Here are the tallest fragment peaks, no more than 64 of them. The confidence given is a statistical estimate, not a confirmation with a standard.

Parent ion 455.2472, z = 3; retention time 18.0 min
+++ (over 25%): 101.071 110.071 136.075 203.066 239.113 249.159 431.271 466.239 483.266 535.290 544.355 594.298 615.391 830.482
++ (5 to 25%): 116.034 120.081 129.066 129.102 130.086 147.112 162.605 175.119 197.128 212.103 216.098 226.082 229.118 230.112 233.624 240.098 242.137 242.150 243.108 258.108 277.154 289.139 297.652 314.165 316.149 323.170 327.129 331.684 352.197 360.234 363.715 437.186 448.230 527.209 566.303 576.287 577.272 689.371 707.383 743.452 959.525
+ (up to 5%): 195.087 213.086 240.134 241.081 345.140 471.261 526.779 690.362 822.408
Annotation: 175.119 [y1], 360.234 [y2], 431.271 [y3], 544.355 [y4], 615.391 [y5], 743.452 [y6], 830.482 [y7], 959.525 [y8], 277.154 [b2], 363.715 [y6-NH3²⁺], 471.261 [y8-H2O²⁺], 535.290 [y9-H2O²⁺], 249.159 [a2], 327.129 [internal QES-H2O], 345.140 [internal QES], 101.071 [immonium Q], 136.075 [immonium Y]
Interpretation: YIQESQALAK[Carbamidomethyl]R
Match probability: 0.90
Mods: carbamidomethylation on K10
Elemental formula: C59H98N18O19
Calculated mass: 1362.7256 Da
Precursor mass error: -4.2 ppm
Intensity explained: 41%
Residues the ladder does not order: Y1-I2

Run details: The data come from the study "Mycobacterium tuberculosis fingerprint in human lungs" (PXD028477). Species listed for the study: Homo sapiens and Mycobacterium tuberculosis H37Rv. Sample details: material: exhaled breath condensate; extract: total protein, trypsin digest. Enzyme: trypsin. Run on Q Exactive HF-X.